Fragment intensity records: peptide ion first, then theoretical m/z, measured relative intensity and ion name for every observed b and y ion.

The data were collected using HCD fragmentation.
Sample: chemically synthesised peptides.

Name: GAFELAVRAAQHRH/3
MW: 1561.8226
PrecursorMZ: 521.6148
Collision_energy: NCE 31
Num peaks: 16
129.066 7 b2
156.077 2 y1
276.134 11 b3
312.178 2 y2
405.177 5 b4
438.239 4 y7(2+)
449.237 3 y3
487.773 14 y8(2+)
518.261 1 b5
523.292 55 y9(2+)
577.295 3 y4
579.834 100 y10(2+)
644.355 86 y11(2+)
704.384 2 b13(2+)
717.889 47 y12(2+)
719.370 1 y6

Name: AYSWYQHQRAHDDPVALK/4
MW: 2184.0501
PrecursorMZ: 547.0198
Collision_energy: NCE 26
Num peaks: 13
147.113 3 y1
235.108 9 b2
260.197 1 y2
322.140 1 b3
527.355 9 y5
559.953 8 y14(3+)
621.980 11 y15(3+)
625.336 2 y11(2+)
650.990 100 y16(3+)
693.865 3 y12(2+)
705.345 12 y17(3+)
757.895 2 y13(2+)
839.426 6 y14(2+)

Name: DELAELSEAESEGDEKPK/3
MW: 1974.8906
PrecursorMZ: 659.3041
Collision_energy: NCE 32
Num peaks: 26
147.113 2 y1
244.166 26 y2
245.077 100 b2
358.161 23 b3
372.261 8 y3
429.198 6 b4
445.217 2 y8(2+)
501.303 12 y4
509.738 1 y9(2+)
545.257 5 y10(2+)
558.241 2 b5
609.778 4 y11(2+)
616.330 2 y5
653.294 19 y12(2+)
673.352 16 y6
709.836 19 y13(2+)
774.357 17 y14(2+)
802.394 8 y7
809.876 30 y15(2+)
866.418 13 y16(2+)
889.426 22 y8
1018.469 15 y9
1089.506 19 y10
1218.548 7 y11
1305.580 14 y12
1418.665 3 y13

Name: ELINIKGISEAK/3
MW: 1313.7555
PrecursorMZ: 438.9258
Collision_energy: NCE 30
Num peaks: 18
147.113 18 y1
218.150 41 y2
243.134 7 b2
347.193 3 y3
356.224 3 b6(2+)
366.716 27 y7(2+)
423.258 18 y8(2+)
434.225 34 y4
441.276 3 b8(2+)
470.261 2 b4
480.280 100 y9(2+)
536.822 64 y10(2+)
547.309 6 y5
593.364 3 y11(2+)
604.330 72 y6
732.425 53 y7
845.509 9 y8
959.552 5 y9

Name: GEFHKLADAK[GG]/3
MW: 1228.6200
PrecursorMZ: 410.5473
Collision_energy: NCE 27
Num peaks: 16
187.071 63 b2
261.156 16 y1
332.193 11 y2
356.692 21 b6(2+)
392.211 100 b7(2+)
448.751 11 y7(2+)
449.725 74 b8(2+)
471.199 21 b4
485.243 21 b9(2+)
522.285 11 y8(2+)
586.807 42 y9(2+)
599.294 26 b5
712.378 32 b6
783.415 21 b7
898.442 37 b8
969.479 11 b9

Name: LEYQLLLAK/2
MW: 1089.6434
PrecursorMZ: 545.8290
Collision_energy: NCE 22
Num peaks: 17
147.113 4 y1
218.150 8 y2
243.134 77 b2
331.234 10 y3
406.197 5 b3
424.766 20 y7(2+)
444.318 8 y4
489.287 2 y8(2+)
534.256 4 b4
557.402 11 y5
647.340 4 b5
685.461 15 y6
760.424 5 b6
848.524 100 y7
873.508 3 b7
944.545 2 b8
977.567 14 y8